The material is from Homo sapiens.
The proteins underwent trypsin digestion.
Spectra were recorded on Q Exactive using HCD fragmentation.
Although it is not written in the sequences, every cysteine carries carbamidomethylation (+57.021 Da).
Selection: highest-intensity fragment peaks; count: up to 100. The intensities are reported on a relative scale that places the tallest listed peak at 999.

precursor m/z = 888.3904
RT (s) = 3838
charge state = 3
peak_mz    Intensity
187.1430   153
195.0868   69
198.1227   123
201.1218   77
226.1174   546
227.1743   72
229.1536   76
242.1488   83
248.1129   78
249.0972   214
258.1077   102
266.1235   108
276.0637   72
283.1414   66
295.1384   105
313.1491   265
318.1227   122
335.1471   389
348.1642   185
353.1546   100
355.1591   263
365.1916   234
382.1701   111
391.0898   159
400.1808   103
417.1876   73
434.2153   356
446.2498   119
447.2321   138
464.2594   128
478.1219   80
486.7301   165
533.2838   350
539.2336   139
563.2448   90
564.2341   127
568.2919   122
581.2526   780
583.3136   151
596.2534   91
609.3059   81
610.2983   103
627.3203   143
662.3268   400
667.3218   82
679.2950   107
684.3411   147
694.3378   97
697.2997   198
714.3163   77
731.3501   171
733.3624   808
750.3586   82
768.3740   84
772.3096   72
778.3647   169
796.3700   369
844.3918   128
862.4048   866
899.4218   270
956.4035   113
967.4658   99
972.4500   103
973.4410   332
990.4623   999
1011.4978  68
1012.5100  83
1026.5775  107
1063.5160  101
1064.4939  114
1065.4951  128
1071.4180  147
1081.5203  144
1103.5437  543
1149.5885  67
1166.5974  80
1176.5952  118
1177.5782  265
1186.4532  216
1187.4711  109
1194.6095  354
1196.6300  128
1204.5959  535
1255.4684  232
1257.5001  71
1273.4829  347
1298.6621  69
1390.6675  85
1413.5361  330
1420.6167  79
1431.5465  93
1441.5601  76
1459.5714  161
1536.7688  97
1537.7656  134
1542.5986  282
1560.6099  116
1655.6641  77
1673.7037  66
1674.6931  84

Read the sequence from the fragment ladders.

At charge 3+, a precursor m/z of 888.3904 gives a neutral mass of 2662.149 Da.

y series, read from the C-terminus, beginning at water plus a proton (19.018):
y2 335.1471: +316.1293 = a gap that could be C(+57.02) + R
y3 434.2153: +99.0682 = V
y4 533.2838: +99.0685 = V
y5 662.3268: +129.0430 = E
y6 733.3624: +71.0356 = A
y7 862.4048: +129.0424 = E
y8 990.4623: +128.0575 = Q
y9 1103.5437: +113.0814 = L/I
y10 1204.5959: +101.0522 = T
y11 1390.6675: +186.0716 = W
Mass difference, last y ion to MH+: 1272.49 = a gap that this step does not resolve

b ions read from the N-terminal end; the starting point is a proton (1.007):
b2 195.0868: +194.0795 = a gap that could be G + H
b4 353.1546: +158.0678 = a gap that could be A + S, or G + T
b5 539.2336: +186.0790 = W
b6 596.2534: +57.0198 = G
b7 697.2997: +101.0463 = T
b8 796.3700: +99.0703 = V
b9 956.4035: +160.0335 = C(+57.02)
b10 1071.4180: +115.0145 = D
b11 1186.4532: +115.0352 = D
b12 1273.4829: +87.0297 = S
b13 1459.5714: +186.0885 = W
b14 1560.6099: +101.0385 = T
b15 1673.7037: +113.0938 = L/I

These singly charged ions give only part of the sequence: [194.0795 Da][158.0678 Da]WGTVCDDSWTLQEAEVV[316.1293 Da]. L stands for leucine or isoleucine, which have the same mass.

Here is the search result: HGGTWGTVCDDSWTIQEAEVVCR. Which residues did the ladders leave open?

194.0795 = HG (calculated 194.080)
158.0678 = GT (calculated 158.069)
316.1293 = C[Carbamidomethyl]R (calculated 316.132)
Calculated mass 2662.154 Da; observed 2662.149 Da.

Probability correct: 0.99
Ions assigned: 990.4623 = y8, 862.4048 = y7, 733.3624 = y6, 1103.5437 = y9, 1204.5959 = y10, 662.3268 = y5, 335.1471 = y2, 796.3700 = b8, 434.2153 = y3, 533.2838 = y4, 1273.4829 = b12, 973.4410 = y8-NH3, 1542.5986 = b14-H2O, 1255.4684 = b12-H2O, 1186.4532 = b11, 697.2997 = b7, 778.3647 = b8-H2O, 486.7301 = y8-H2O 2+, 1459.5714 = b13, 391.0898 = int CDD, 1071.4180 = b10, 539.2336 = b5, 844.3918 = y7-H2O, 318.1227 = y2-NH3, 1560.6099 = b14, 956.4035 = b9, 679.2950 = b7-H2O, 972.4500 = y8-H2O, 258.1077 = int QE, 353.1546 = b4, 596.2534 = b6, 1390.6675 = y11, 768.3740 = a8, 1674.6931 = b15 isotope, 242.1488 = int IQ, 478.1219 = int CDDS, 201.1218 = int TV, 1441.5601 = b13-H2O, 417.1876 = y3-NH3, 276.0637 = int CD, 195.0868 = b2, 1673.7037 = b15